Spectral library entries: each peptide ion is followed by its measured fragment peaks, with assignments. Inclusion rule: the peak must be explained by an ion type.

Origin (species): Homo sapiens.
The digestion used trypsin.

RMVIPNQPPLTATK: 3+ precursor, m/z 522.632
[839.460, 0.162] b7
[838.469, 0.041] y8-NH3
[822.430, 0.117] b7-NH3
[811.464, 0.083] a7
[727.433, 1.000] y7
[711.395, 0.341] b6
[709.423, 0.071] y7-H2O
[683.398, 0.039] a6
[630.382, 0.315] y6
[612.369, 0.038] y6-H2O
[500.301, 0.922] b4
[472.306, 0.254] a4
[420.243, 0.093] y4
[387.216, 0.188] b3
[340.160, 0.097] int(PNQ)
[299.179, 0.033] b5^2
[147.113, 0.098] y1
P(correct): 99%

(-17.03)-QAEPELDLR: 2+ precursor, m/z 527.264
[853.449, 0.031] y7-H2O
[742.409, 1.000] y6
[724.401, 0.051] y6-H2O
[645.356, 0.248] y5
[627.346, 0.061] y5-H2O
[516.314, 0.230] y4
[455.214, 0.095] int(PELD)
[409.174, 0.014] b4
[403.229, 0.122] y3
[312.119, 0.022] b3
[288.203, 0.404] y2
[284.125, 0.023] a3
[227.103, 0.178] int(EP)
[209.093, 0.050] int(EP-H2O)
[199.108, 0.088] int(EP-CO)
[183.077, 0.078] b2
[175.119, 0.115] y1
[158.094, 0.016] y1-NH3
[155.082, 0.104] a2
P(correct): 99%

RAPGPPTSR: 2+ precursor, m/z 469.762
[938.514, 1.000] p
[782.412, 0.039] y8
[764.390, 0.015] b8
[711.380, 0.068] y7
[461.249, 0.063] p-NH3^2
[460.246, 0.023] y4
[442.249, 0.026] y4-H2O
[382.219, 0.017] b4
[356.195, 0.020] y7^2
[262.150, 0.014] y2
[245.125, 0.015] y2-NH3
[175.119, 0.234] y1
[158.093, 0.036] y1-NH3
[157.109, 0.029] y1-H2O
P(correct): 99%